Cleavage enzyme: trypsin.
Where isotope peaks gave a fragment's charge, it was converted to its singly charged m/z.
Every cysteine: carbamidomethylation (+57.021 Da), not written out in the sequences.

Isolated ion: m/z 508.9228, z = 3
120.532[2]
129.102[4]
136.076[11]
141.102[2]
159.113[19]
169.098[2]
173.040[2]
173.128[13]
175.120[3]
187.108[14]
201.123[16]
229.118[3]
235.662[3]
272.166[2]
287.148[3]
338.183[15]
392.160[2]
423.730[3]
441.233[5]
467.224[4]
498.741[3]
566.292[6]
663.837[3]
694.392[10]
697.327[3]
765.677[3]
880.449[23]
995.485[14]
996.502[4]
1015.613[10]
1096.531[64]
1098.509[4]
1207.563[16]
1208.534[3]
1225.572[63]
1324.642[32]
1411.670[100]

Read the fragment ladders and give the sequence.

The 3+ precursor ion, m/z 508.9228, has neutral mass 1523.747 Da.

The y-ion series, read from the C-terminus, with a start of 19.018 (water plus a proton):
y1 175.120: +156.102 = R
y2 338.183: +163.063 = Y
y3 467.224: +129.041 = E
y4 566.292: +99.068 = V
y5 694.392: +128.100 = K
y7 880.449: +186.057 = a gap that could be A + D, or E + G
y8 995.485: +115.036 = D
y9 1096.531: +101.046 = T
y10 1225.572: +129.041 = E
y11 1324.642: +99.070 = V
y12 1411.670: +87.028 = S
End of the y ladder to MH+: 113.08 = L/I

So far the sequence reads LSVETD[gap 186.057]KVEYR, with masses in place of the unread parts. L is written for L/I.

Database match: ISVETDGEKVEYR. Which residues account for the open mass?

186.057: GE, 186.064 by calculation
Calculated mass 1523.747 Da; observed 1523.747 Da.

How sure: 99%
Annotated peaks: 136.076 = immonium Y | 159.113 = internal-SV-CO | 169.098 = internal-SV-H2O | 173.128 = a2 | 175.120 = y1 | 187.108 = internal-SV | 201.123 = b2 | 229.118 = internal-VE | 338.183 = y2 | 467.224 = y3 | 566.292 = y4 | 694.392 = y5 | 697.327 = y12-H2O(2+) | 880.449 = y7 | 995.485 = y8 | 1096.531 = y9 | 1207.563 = y10-H2O | 1208.534 = y10-NH3 | 1225.572 = y10 | 1324.642 = y11 | 1411.670 = y12